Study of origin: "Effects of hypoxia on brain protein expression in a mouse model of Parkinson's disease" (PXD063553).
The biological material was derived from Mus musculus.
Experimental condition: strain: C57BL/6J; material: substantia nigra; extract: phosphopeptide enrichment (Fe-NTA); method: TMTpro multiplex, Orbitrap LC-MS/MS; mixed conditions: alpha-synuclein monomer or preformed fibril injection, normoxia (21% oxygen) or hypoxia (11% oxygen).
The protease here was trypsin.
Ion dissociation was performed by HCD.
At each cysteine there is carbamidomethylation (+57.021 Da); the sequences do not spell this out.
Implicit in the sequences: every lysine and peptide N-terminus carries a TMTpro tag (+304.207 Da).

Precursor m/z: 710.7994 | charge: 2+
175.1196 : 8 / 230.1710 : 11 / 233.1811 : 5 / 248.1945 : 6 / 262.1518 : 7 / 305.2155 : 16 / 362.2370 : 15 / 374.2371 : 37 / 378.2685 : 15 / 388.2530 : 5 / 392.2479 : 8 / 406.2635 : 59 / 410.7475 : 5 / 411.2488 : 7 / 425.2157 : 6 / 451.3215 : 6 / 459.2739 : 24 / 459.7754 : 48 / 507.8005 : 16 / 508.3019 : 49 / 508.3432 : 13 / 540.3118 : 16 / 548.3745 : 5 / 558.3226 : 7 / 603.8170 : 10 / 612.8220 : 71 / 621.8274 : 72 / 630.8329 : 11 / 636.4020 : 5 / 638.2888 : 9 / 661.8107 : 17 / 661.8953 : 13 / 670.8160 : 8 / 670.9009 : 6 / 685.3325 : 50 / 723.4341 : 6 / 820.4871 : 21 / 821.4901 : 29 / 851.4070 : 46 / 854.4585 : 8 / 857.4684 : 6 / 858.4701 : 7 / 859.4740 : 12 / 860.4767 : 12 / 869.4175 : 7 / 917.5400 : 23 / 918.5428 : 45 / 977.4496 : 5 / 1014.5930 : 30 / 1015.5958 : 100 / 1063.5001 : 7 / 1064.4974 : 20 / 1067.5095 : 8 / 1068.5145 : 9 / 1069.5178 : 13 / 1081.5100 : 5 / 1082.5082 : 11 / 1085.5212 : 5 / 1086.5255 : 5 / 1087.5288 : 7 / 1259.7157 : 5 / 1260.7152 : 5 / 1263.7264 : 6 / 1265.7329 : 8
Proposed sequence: S(ph)PS(ph)PYYSR 90%
Modified residues: phosphorylation on S1 and phosphorylation on S3 | Calculated mass: 1419.5798 Da | Explained intensity: 14% | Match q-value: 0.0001 | Measured neutral mass: 1419.584 Da
Marked peaks: y1 (175.1196), y2 (262.1518), tag ion (305.2155), y3 (425.2157), b3-H3PO4 (638.2888), precursor-H3PO4++ (661.8107), y5 (685.3325), y7-H3PO4 (851.4070)
Likely co-fragmented peptide: TPPPSQGK, charge 2, m/z 710.43; its peaks: y1 (451.3215), y2 (508.3432), y3 (636.4020), y4 (723.4341), y5 (820.4871), y6 (917.5400), y7 (1014.5930)